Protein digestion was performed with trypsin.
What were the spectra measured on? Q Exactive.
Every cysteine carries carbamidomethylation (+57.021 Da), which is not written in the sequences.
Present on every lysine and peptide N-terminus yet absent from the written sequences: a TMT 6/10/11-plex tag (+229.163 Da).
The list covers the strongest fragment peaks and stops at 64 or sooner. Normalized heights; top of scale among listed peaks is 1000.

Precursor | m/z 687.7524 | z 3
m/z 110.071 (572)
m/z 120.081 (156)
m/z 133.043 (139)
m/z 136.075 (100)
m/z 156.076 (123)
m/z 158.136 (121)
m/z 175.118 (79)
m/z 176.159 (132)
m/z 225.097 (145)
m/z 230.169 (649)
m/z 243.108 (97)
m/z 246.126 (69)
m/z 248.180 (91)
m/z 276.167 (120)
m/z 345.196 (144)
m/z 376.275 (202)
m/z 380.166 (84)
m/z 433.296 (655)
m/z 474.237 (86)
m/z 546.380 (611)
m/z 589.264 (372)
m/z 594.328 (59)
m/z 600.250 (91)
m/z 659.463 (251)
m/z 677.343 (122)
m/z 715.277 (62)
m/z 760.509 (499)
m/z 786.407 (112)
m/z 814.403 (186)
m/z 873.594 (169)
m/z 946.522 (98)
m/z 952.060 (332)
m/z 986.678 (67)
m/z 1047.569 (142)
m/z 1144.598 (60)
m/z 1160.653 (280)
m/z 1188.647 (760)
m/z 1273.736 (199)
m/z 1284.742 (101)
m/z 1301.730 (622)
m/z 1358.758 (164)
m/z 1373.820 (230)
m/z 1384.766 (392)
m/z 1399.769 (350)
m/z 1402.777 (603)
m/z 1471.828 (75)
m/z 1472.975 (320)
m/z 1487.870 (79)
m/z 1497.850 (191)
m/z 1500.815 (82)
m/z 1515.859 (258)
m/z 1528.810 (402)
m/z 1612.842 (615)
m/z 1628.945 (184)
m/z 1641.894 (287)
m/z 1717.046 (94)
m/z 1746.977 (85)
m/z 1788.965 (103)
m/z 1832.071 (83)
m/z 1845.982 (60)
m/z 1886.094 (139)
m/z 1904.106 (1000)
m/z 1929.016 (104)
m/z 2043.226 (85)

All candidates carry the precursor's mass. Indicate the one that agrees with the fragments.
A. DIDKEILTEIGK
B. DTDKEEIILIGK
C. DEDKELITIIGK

Option C. Count the b and y ions that match: 7 for A, 10 for B and 18 for C.

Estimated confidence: 99%
Fragment ions: y(1) = 376.275, y(2) = 433.296, y(3) = 546.380, y(4) = 659.463, y(5) = 760.509, y(6) = 873.594, y(7) = 986.678, y(9) = 1472.975, y(11) = 1717.046, b(1) = 345.196, b(2) = 474.237, b(3) = 589.264, b(4) = 946.522, b(6) = 1188.647, b(7) = 1301.730, b(8) = 1402.777, b(9) = 1515.859, b(10) = 1628.945, b(8)-H2O = 1384.766, b(9)-H2O = 1497.850, a(6) = 1160.653, a(7) = 1273.736, a(9) = 1487.870, intact tag = 230.169